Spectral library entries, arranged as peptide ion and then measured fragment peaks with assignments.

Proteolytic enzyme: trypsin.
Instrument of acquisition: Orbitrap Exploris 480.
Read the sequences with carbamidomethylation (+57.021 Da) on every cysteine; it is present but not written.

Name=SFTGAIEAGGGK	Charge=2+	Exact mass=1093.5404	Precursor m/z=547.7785
   peak_mz  Rel. Int. assignment
    120.08         66 F immonium
    128.11          9
    129.07          7
    129.10         75      y1-18
    130.09         28      y1-17
    136.08         42
    143.08          7
    143.12         10
    147.11         74         y1
    155.08          6
    157.13          9
    158.09         10
    159.08         14
    159.11          8
    169.10          6
    171.11          7
    173.13         56
    175.12         47
    183.11         11
    185.13         10
    185.16          6
    187.07          6
    187.11          8      y2-17
    187.14         18
    197.13          7
    200.14          6
    201.12         66
    204.13         10         y2
    207.11         64         a2
    215.14         14
    221.13         11
    226.53          6
    226.56         39
    229.12          7
    230.11         16   int(TGA)
    235.11         19         b2
    242.19         11
    249.12          8
    260.20         59
    270.14         65
    272.17          8
    288.12          7
    288.15         86
    288.20          7
    318.18         11         y4
    347.23        100
    355.23         10
    373.24          8
    383.23         30
    389.22          9         y5
    400.25         14
    518.25         14         y6
    529.33         12
    631.34         12         y7
    645.35          8
    649.31         10
    702.37          8         y8
    746.40         14
    759.40         17         y9
    765.41          9
    816.39          7      b9-18
    860.45         28        y10
    893.47          9
    906.45          6
Assignment confidence: 0.99

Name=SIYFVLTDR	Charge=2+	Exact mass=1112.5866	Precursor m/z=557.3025
   peak_mz  Rel. Int. assignment
    120.08        100 F immonium
    128.11          7
    129.07          8
    129.10         44
    130.09         15
    136.07         80 Y immonium
    141.10          7
    143.08          6
    143.12         25
    147.11         13
    157.13         15
    158.09          7      y1-17
    159.08          7
    159.09         14
    159.11          7
    169.13          7
    171.11         14
    173.09         11
    173.13         68         a2
    175.12         61         y1
    183.11          8      b2-18
    183.15          7
    185.13         14
    185.16         15
    187.11          5
    187.14         11 int(LT-28)
    197.13         11 int(LT-18)
    199.18         16
    200.10          5
    201.12         35         b2
    207.11         16
    215.14         16    int(LT)
    217.13          8
    219.15          6
    221.13          5
    226.12          5
    226.55         95
    227.17          7
    235.11          7
    242.15         12
    244.16          7
    255.14          6
    272.17          6
    283.14         17 int(YF-28)
    284.20          7
    290.99          5
    306.16          7
    311.14         11    int(YF)
    364.19          6         b3
    391.19          8         y3
    468.74          5
    504.27         17         y4
    587.32          7
    602.32          5
    603.34         31         y5
    672.36          6
    700.40          7
    717.40          5
    742.45          9
    750.41         18         y6
    759.42          8
    913.47         38         y7
    941.56          6
   1001.49          7
Assignment confidence: 0.99

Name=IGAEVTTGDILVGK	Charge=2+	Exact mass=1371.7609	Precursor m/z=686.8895
   peak_mz  Rel. Int. assignment
    120.08         65
    129.07         29
    129.10         51      y1-18
    130.09         18      y1-17
    136.07         55
    143.12         22         a2
    147.11         23         y1
    155.08         11
    157.13         10
    159.08         12
    159.09         18
    171.11         46         b2
    173.09         18
    173.13         11
    175.12         48
    183.11         15
    185.13         18
    185.16         17
    186.12         12      y2-18
    197.13         21
    199.11         11
    199.18         30
    200.14         29
    201.09         31
    201.12         16
    204.13         44         y2
    214.12         14
    215.14         15
    226.53        100
    226.57         81
    227.17         15
    228.13         23
    229.12         14
    242.15         28         b3
    258.11         37   int(GAE)
    299.17         10
    300.15         12   int(AEV)
    303.20         21         y3
    312.16         10
    343.20         14         a4
    357.17         21  int(GAEV)
    358.17         13
    371.19         22         b4
    416.28         18         y4
    440.22         11
    488.24          9
    669.36         10
    701.41         17         y7
    802.45         29
    842.51         12
    903.51         56         y9
    905.49         12
    918.48         15
    944.51         11
    948.46         12
    973.50         13
   1002.58         26        y10
   1025.57         12
   1074.55         19
   1075.53         16
   1132.61         11
   1145.57         21
   1259.68         13        y13
   1260.68         15    y13 13C
Assignment confidence: 0.99

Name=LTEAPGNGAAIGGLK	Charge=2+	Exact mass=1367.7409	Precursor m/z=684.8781
   peak_mz  Rel. Int. assignment
    120.08         24
    129.10         33      y1-18
    130.09         11      y1-17
    136.08         20
    143.12          7
    147.11         18         y1
    155.08          7
    159.09          6
    169.10          6
    169.13          6
    171.11         12
    173.13          7
    175.12         30
    175.50          5
    178.05         61
    183.11          8
    185.13          5
    185.16          8
    187.07          5
    187.11          5
    187.14         32         a2
    197.13         38      b2-18
    199.11          6
    201.12          9
    210.02         12
    213.09          9
    213.16          7
    215.14         27         b2
    216.10          7
    217.08          9
    221.09          6
    226.53         20
    226.56         51
    227.10          5
    228.13          8   int(IGG)
    231.10         10
    251.15          6
    272.17         10
    285.01          6
    295.67          6
    302.13         10   int(TEA)
    317.22          6         y3
    326.17         32      b3-18
    341.02          8
    344.18          6         b3
    355.07         15
    359.03         29
    374.24          6         y4
    415.22          7         b4
    426.20         12
    429.09         21
    468.21          8
    477.77         29     y11^2+
    487.32          8         y5
    513.30          6     y12^2+
    553.30          9
    667.37          8
    676.35          7
    733.36          6
    839.44          6
    857.48         10        y10
    954.53        100        y11
   1025.58         14        y12
   1154.60          9        y13
Assignment confidence: 0.99

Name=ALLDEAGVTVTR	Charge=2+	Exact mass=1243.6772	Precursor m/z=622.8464
   peak_mz  Rel. Int. assignment
    120.08         52
    129.07         10    int(AG)
    129.10         38
    130.09         14
    131.12         13
    136.08         56
    143.12         27
    145.10          8
    147.11         16
    155.08         14
    157.13         88         a2
    158.09          9      y1-17
    159.09         14
    169.10          8
    169.13          9
    171.11         13
    173.09         11
    173.13         22 int(VT-28)
    175.12         58         y1
    178.05         10
    183.11         13 int(VT-18)
    183.15         14
    185.09          8
    185.13         75         b2
    185.16         28
    187.11          9
    187.14         25
    199.18         22 int(LL-28)
    201.12         22    int(VT)
    211.14          8
    213.16         13
    215.14         16
    217.14         11
    218.15          7
    226.56         67
    227.18         14    int(LL)
    228.13          9   int(AGV)
    229.12         23    int(LD)
    233.17          9
    240.13          9
    242.15         32
    298.21          8         b3
    358.16          8   int(LDE)
    476.29         13         y4
    575.34          9         y5
    632.37         53         y6
    703.41         50         y7
    772.38          7
    776.41         10
    777.43          8
    785.39          9
    788.38          8
    790.35          8
    814.43          9      y8-18
    818.91          9
    832.44         45         y8
    889.48          9
    929.48         11      y9-18
    945.50         11
    947.48        100         y9
   1002.55         24
   1034.55         24
   1060.56         52        y10
   1130.57          9
Assignment confidence: 0.99